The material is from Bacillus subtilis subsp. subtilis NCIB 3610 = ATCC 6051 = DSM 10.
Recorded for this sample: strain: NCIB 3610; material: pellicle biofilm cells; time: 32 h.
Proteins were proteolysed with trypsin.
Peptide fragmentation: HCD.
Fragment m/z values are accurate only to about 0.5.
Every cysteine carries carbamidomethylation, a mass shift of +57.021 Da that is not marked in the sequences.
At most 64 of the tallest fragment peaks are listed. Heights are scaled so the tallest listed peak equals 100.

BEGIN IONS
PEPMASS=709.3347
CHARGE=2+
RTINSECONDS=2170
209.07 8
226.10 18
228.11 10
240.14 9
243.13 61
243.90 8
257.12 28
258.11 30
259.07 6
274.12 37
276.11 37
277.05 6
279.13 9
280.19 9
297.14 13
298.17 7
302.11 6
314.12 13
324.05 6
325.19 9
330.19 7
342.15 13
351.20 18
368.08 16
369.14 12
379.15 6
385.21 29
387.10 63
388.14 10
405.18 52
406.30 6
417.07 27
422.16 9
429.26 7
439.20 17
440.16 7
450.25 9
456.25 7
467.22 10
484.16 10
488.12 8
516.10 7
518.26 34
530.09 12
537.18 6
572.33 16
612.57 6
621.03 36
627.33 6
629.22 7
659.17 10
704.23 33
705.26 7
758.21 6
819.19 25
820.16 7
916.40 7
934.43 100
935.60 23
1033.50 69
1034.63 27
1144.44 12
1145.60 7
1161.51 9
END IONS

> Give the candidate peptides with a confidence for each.
  AANQVDDWIEEK | secure

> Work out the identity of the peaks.
- 276.11: y2+
- 405.18: y3+
- 518.26: y4+
- 704.23: y5+
- 934.43: y7+
- 1033.50: y8+
- 1161.51: y9+
- 257.12: b3+
- 385.21: b4+
- 484.16: b5+
- 258.11: y2-H2O+
- 916.40: y7-H2O+
- 1144.44: y9-NH3+
- 240.14: b3-NH3+
- 368.08: b4-NH3+
- 467.22: b5-NH3+
- 456.25: a5+
- 406.30: y3+ 13C
- 705.26: y5+ 13C
- 935.60: y7+ 13C
- 1034.63: y8+ 13C
- 1145.60: y9-NH3+ 13C

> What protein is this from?
Protein-arginine kinase (mcsB, P37570), residues 141 to 152.

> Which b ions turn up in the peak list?
b3, b4 and b5.

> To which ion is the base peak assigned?
m/z 934.43 represents y7+, namely the last 7 residues (DDWIEEK), charge 1+.